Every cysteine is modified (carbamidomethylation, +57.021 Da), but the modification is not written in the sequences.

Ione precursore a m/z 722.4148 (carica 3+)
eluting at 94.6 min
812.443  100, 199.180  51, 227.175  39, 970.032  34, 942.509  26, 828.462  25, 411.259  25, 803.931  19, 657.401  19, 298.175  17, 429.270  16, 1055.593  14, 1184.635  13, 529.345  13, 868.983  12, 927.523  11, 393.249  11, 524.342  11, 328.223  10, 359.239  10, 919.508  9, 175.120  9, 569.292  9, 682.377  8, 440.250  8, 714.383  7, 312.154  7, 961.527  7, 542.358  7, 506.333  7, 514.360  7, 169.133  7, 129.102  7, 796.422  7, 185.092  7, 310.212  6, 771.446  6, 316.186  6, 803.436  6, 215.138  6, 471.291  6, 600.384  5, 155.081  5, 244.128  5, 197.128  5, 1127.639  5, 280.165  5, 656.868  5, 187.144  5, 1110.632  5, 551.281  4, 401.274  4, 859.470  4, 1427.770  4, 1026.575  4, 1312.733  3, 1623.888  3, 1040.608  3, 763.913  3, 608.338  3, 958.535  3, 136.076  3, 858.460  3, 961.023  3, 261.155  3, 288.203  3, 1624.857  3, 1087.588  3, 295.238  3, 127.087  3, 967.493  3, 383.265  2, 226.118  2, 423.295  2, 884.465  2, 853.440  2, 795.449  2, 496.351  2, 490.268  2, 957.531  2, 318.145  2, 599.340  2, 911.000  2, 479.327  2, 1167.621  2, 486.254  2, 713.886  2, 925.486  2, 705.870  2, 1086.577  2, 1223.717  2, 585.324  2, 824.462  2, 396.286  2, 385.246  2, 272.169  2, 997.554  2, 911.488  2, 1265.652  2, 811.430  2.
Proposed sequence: ILTTLPVDKEINGNGAGIAIR
Confidence in the match: secure, 99%
PTMs: none; Monoisotopic mass: 2164.2216 Da; Error: +0.5 ppm; Matched intensity: 80%; Bond coverage: 19 of 20; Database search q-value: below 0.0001; Observed mass: 2164.223 Da; Residues the ladder does not order: G17-I18
Annotated peaks:
m/z 169.133: int PV-CO
m/z 175.120: y1
m/z 187.144: int LT-CO
m/z 197.128: int PV
m/z 199.180: a2
m/z 215.138: int LT
m/z 227.175: b2
m/z 244.128: int DK
m/z 288.203: y2
m/z 298.175: int LTT-H2O
m/z 310.212: b3-H2O
m/z 312.154: int PVD
m/z 316.186: int LTT
m/z 328.223: b3
m/z 359.239: y3
m/z 401.274: a4
m/z 411.259: b4-H2O
m/z 429.270: b4
m/z 440.250: int PVDK
m/z 486.254: int DKEI
m/z 514.360: a5
m/z 524.342: b5-H2O
m/z 529.345: y5
m/z 542.358: b5
m/z 569.292: int PVDKE
m/z 600.384: y6
m/z 656.868: y13^2
m/z 657.401: y7
m/z 682.377: int PVDKEI
m/z 705.870: y14-NH3^2
m/z 714.383: y14^2
m/z 763.913: y15^2
m/z 771.446: y8
m/z 803.436: y16-H2O^2
m/z 803.931: y16-NH3^2
m/z 812.443: y16^2
m/z 828.462: y9
m/z 868.983: y17^2
m/z 911.000: y18-NH3^2
m/z 919.508: y18^2
m/z 925.486: y10-NH3
m/z 942.509: y10
m/z 961.023: y19-H2O^2
m/z 961.527: y19-NH3^2
m/z 970.032: y19^2
m/z 1026.575: y20^2
m/z 1055.593: y11
m/z 1110.632: b10
m/z 1184.635: y12
m/z 1223.717: b11
m/z 1312.733: y13
m/z 1427.770: y14
m/z 1623.888: y16

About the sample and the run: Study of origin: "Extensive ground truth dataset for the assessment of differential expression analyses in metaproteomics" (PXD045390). Proteolysis: trypsin. Mass spectrometer: Orbitrap Exploris 480. Fragmentation method: HCD.